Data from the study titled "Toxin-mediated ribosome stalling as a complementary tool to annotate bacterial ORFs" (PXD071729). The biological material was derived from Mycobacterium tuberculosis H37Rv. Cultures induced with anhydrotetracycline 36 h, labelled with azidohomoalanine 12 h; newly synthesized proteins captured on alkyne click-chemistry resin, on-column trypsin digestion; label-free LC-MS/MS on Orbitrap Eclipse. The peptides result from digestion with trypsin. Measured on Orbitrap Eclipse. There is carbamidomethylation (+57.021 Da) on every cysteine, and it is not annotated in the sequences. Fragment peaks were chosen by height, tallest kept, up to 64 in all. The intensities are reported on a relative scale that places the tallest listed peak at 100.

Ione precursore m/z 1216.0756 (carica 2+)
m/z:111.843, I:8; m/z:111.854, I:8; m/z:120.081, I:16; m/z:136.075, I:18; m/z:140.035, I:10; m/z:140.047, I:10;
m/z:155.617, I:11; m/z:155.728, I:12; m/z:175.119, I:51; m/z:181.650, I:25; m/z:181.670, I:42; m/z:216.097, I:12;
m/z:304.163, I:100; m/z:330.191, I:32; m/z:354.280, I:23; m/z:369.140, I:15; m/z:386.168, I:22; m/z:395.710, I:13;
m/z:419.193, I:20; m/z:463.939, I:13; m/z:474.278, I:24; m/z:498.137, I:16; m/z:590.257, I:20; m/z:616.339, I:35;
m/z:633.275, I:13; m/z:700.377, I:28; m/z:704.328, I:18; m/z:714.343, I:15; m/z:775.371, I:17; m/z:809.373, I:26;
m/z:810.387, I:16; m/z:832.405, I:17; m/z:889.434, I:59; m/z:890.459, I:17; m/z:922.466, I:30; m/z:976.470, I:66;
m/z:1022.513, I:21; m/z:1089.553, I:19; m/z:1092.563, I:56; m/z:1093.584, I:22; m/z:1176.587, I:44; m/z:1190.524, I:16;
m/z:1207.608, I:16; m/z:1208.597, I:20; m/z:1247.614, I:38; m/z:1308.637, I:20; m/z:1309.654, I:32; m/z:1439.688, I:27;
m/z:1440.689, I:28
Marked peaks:
* 304.163 = y2
* 1092.563 = y9
* 175.119 = y1
* 922.466 = y7
* 1440.689 = y12+i
* 1439.688 = y12
* 809.373 = y6
* 419.193 = y3
* 590.257 = b6-H2O
* 1308.637 = y11
* 136.075 = immonium Y
* 704.328 = b7-NH3
* 775.371 = b8-NH3
* 1207.608 = y10
Suggested sequence: GSQATYLAAEMTDAVLNYLDER
Estimated confidence: probable
Modifications: none
Mass error: -0.3 ppm
Bond coverage: 9 of 21
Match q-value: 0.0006
Species: Mycobacterium tuberculosis
Precursor neutral mass: 2430.137 Da
Stretches of unproven order: G1-E10, A14-V15, N17-L19